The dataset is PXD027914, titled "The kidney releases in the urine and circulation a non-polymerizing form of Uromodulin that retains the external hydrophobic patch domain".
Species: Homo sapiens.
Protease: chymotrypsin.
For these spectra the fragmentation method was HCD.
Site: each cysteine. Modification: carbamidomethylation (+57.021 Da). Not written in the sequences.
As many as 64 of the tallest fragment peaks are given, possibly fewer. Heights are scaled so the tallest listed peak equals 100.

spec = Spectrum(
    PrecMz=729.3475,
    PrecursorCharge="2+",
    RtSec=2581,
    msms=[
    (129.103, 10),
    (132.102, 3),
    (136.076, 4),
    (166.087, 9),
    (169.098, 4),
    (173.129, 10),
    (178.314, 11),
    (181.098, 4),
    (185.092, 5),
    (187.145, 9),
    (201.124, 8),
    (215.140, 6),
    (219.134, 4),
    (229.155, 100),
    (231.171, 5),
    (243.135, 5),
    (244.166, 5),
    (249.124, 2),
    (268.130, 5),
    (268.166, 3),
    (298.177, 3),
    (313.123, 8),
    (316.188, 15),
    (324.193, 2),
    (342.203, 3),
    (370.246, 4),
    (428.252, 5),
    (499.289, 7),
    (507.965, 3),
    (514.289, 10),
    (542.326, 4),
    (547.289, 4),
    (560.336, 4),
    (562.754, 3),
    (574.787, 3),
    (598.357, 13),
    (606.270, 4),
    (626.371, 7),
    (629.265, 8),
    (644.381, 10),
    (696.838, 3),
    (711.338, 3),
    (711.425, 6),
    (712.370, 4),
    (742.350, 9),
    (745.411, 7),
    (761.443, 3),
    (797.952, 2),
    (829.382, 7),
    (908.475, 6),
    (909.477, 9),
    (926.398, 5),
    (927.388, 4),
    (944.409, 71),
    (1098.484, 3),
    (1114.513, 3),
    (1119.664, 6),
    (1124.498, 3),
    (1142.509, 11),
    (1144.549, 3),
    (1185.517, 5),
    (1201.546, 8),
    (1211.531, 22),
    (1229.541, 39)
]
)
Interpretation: N(deam)NRENISDPTSPL - possible, 55%; alternatively NNREN(deam)ISDPTSPL - unlikely, 20%; alternatively NN(deam)RENISDPTSPL - unlikely, 20%
The fragments leave the site open.
Source protein: Immunoglobulin J chain (JCHAIN, P01591) | Position in protein: 67-79
Fragment annotation for the first candidate: 132.102 y1; 173.129 internal IS-28; 185.092 internal SP; 201.124 internal IS; 229.155 y2; 298.177 y3-18; 316.188 y3; 514.289 y5; 562.754 b10-18^2; 606.270 b11-18^2; 629.265 b5; 742.350 b6; 829.382 b7; 926.398 b8-18; 927.388 b8-17; 944.409 b8; 1114.513 a10; 1124.498 b10-18; 1142.509 b10; 1201.546 a11; 1211.531 b11-18; 1229.541 b11